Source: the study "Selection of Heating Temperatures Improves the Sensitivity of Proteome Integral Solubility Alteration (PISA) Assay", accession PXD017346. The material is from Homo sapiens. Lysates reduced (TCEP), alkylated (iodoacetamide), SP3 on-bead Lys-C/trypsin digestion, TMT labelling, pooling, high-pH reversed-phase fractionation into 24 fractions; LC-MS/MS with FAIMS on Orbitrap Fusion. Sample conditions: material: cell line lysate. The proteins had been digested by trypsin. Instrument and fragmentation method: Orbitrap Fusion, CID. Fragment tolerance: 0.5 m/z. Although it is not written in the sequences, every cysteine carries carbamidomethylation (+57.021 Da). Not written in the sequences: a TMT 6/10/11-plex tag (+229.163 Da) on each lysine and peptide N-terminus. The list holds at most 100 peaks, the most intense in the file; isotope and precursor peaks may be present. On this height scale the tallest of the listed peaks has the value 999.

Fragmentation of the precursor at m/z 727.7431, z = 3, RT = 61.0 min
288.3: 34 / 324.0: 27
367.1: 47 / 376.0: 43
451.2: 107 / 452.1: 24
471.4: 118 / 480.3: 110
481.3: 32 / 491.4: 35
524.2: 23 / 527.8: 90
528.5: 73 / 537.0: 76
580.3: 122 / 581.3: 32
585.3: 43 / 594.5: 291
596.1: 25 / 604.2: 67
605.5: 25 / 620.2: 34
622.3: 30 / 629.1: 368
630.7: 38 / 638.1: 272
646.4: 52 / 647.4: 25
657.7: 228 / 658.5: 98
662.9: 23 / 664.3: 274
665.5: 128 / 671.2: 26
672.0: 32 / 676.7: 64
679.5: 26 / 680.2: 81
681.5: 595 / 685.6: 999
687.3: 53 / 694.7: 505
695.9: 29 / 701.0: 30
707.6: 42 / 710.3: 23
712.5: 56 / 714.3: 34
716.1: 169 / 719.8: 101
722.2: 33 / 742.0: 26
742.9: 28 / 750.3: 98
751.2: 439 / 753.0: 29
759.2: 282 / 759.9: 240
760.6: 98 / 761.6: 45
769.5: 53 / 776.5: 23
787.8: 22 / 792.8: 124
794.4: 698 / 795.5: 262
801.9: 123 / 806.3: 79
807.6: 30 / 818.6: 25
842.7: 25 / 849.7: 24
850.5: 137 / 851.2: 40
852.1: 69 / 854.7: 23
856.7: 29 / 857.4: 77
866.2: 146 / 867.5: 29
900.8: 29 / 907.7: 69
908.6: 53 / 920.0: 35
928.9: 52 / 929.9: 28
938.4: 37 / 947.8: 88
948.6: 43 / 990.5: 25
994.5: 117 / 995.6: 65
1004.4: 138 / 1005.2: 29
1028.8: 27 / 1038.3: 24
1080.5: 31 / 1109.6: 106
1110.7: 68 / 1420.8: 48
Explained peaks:
y2 +LR 288.3
y3 +Y 451.2
y4 +E 580.3
y5 +T 681.5
y6 +I 794.4
y7 +I 907.7
y8 +S 994.5
y9 +D 1109.6
y12 +PTL 1420.8
y13²⁺ +P 759.2
b1 +H 367.1
b2 +L 480.3
b8²⁺ 537.0
b9²⁺ +D 594.5
b10²⁺ +S 638.1
b11²⁺ +I 694.7
b12²⁺ +I 751.2
b13²⁺ +T 801.9
b14²⁺ +E 866.2
b15²⁺ +Y 947.8
b16²⁺ +L 1004.4
b4-H2O 646.4
b8-H2O²⁺ 527.8
b10-H2O²⁺ 629.1
b11-H2O²⁺ 685.6
b4 or y5-NH3 664.3
y3+i 452.1
b2+i 481.3
y4+i 581.3
b4-H2O+i 647.4
y6+i 795.5
y8+i 995.6
y9+i 1110.7
Candidates:
  HLPSPPTLDSIITEYLR - firm, 99%
Error: +1.4 ppm
Intensity explained: 65%
Bond coverage: 13 of 16
Protein match: DDB1- and CUL4-associated factor 1 (DCAF1, Q9Y4B6)
Residues: 997-1013
Order not shown by the fragments: P3-S4, P6-L8